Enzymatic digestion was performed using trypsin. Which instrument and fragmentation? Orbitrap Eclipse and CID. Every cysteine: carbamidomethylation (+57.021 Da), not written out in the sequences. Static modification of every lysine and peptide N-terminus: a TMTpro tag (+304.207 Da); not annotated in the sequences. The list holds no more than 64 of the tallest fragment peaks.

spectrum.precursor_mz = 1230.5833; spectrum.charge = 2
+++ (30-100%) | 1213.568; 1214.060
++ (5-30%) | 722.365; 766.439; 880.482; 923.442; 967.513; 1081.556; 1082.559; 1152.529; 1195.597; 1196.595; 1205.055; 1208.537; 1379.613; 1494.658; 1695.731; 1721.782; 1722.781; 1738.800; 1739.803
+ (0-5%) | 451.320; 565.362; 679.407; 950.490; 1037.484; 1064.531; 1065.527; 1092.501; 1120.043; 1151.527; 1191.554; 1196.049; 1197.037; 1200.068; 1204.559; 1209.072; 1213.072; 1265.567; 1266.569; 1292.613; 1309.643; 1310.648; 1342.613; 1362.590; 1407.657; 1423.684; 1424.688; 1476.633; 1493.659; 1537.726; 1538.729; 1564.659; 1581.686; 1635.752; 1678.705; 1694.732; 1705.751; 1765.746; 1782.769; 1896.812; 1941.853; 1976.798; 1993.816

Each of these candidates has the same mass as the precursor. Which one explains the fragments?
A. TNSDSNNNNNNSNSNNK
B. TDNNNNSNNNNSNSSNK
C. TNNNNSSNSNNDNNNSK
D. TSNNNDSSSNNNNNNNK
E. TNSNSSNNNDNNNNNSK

Choice A (TNSDSNNNNNNSNSNNK).

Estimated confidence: confident
What each peak is: 451.320 y1; 565.362 y2; 679.407 y3; 722.365 b4; 766.439 y4; 880.482 y5; 923.442 b6; 950.490 y6-NH3; 967.513 y6; 1037.484 b7; 1064.531 y7-NH3; 1065.527 y7-NH3 13C; 1081.556 y7; 1082.559 y7 13C; 1151.527 b8; 1152.529 b8 13C; 1195.597 y8; 1196.595 y8 13C; 1265.567 b9; 1292.613 y9-NH3; 1309.643 y9; 1310.648 y9 13C; 1362.590 b10-NH3; 1379.613 b10; 1423.684 y10; 1424.688 y10 13C; 1476.633 b11-NH3; 1493.659 b11; 1494.658 b11 13C; 1537.726 y11; 1538.729 y11 13C; 1694.732 b13; 1721.782 y13-NH3; 1722.781 y13-NH3 13C; 1738.800 y13